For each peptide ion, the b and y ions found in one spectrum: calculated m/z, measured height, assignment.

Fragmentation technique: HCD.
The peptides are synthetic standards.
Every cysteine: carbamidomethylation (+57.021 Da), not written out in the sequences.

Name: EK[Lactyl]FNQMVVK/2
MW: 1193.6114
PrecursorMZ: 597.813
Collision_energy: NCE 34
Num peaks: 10
147.1128 96 y_1
246.1812 45 y_2
330.1660 25 b_2
345.2496 23 y_3
476.2901 28 y_4
477.2344 5 b_3
604.3487 37 y_5
718.3916 55 y_6
719.3359 30 b_5
865.4600 100 y_7

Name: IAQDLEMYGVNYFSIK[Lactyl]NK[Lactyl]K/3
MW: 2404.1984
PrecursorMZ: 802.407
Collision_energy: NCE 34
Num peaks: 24
147.1128 14 y_1
185.1284 10 b_2
313.1870 8 b_3
347.2289 39 y_2
387.7396 3 y_5++
428.2140 19 b_4
461.2718 51 y_3
504.7899 4 y_7++
541.2980 4 b_5
661.3879 75 y_4
670.3406 11 b_6
774.4720 28 y_5
801.3811 15 b_7
861.5040 100 y_6
964.4445 10 b_8
1008.5724 63 y_7
1021.4659 13 b_9
1120.5343 4 b_10
1171.6357 16 y_8
1234.5773 6 b_11
1285.6787 22 y_9
1397.6406 6 b_12
1441.7686 4 y_11
1604.8319 3 y_12

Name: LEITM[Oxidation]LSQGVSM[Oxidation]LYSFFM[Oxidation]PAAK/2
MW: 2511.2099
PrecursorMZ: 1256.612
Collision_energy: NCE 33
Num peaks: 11
147.1128 6 y_1
218.1499 20 y_2
243.1339 31 b_2
386.2398 100 y_4
533.2752 21 y_5
604.3011 35 b_5
680.3436 16 y_6
914.4440 17 y_8
1077.5073 14 y_9
1424.6588 10 y_12
1580.7488 13 y_14

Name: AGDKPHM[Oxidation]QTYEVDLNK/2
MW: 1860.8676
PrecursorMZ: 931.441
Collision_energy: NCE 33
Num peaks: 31
129.0659 4 b_2
147.1128 17 y_1
244.0928 5 b_3
261.1557 63 y_2
372.1878 6 b_4
374.2398 31 y_3
489.2667 27 y_4
573.2559 10 b_10++
588.3351 15 y_5
606.2994 18 b_6
637.7772 28 b_11++
697.3245 6 y_11++
717.3777 7 y_6
744.8248 31 b_13++
745.8508 14 y_12++
753.3348 4 b_7
801.3669 4 b_14++
809.8983 6 y_13++
858.3883 4 b_15++
867.4118 100 y_14++
880.4411 8 y_7
881.3934 6 b_8
981.4888 10 y_8
1109.5474 11 y_9
1145.5044 8 b_10
1256.5828 6 y_10
1274.5470 9 b_11
1373.6155 10 b_12
1488.6423 16 b_13
1490.6945 15 y_12
1601.7264 8 b_14